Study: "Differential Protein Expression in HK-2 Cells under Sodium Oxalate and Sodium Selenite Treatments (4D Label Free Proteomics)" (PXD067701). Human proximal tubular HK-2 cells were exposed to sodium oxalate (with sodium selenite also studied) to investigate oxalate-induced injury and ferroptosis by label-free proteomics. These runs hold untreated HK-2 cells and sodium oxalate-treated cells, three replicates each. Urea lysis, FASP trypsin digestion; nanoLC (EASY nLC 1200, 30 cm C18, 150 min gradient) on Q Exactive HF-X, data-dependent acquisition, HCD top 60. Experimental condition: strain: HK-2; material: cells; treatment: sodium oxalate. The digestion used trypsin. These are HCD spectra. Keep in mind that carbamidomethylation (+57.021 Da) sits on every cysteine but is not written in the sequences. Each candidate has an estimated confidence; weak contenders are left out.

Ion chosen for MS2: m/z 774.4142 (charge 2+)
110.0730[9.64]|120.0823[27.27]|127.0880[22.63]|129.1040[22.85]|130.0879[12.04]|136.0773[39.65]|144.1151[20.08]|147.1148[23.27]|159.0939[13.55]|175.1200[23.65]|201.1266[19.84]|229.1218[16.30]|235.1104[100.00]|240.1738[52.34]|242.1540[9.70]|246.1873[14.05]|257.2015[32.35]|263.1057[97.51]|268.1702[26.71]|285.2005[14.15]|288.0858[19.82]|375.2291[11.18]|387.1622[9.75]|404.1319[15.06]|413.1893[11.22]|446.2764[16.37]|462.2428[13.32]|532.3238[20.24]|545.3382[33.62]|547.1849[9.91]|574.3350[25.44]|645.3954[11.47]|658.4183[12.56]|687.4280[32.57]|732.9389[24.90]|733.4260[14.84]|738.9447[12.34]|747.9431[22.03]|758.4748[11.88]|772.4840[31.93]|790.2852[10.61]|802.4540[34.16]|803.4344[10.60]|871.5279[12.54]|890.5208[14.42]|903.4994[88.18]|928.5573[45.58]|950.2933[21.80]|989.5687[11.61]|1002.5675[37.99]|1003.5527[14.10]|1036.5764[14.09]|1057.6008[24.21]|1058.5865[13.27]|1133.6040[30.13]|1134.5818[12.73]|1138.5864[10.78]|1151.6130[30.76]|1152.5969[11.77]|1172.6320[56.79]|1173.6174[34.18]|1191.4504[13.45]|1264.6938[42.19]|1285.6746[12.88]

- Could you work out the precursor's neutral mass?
  With 1.00728 as the proton mass, (m/z − 1.00728) × 2 = 1546.814 Da.

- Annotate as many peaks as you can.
  120.0823 is Imm-F; 129.1040 is y1-18; 130.0879 is y1-17; 147.1148 is y1; 235.1104 is a2; 246.1873 is y2; 263.1057 is b2; 375.2291 is y3; 545.3382 is y5; 658.4183 is y6; 871.5279 is y8; 928.5573 is y9; 1057.6008 is y10; 1172.6320 is y11

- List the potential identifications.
  DFIDEGVNIGLEVK - firm

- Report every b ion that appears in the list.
  b2.

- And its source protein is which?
  Serine hydroxymethyltransferase, mitochondrial (SHMT2, P34897), residues 446 to 459.

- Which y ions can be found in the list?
  y1, y2, y3, y5, y6, y8, y9, y10 and y11.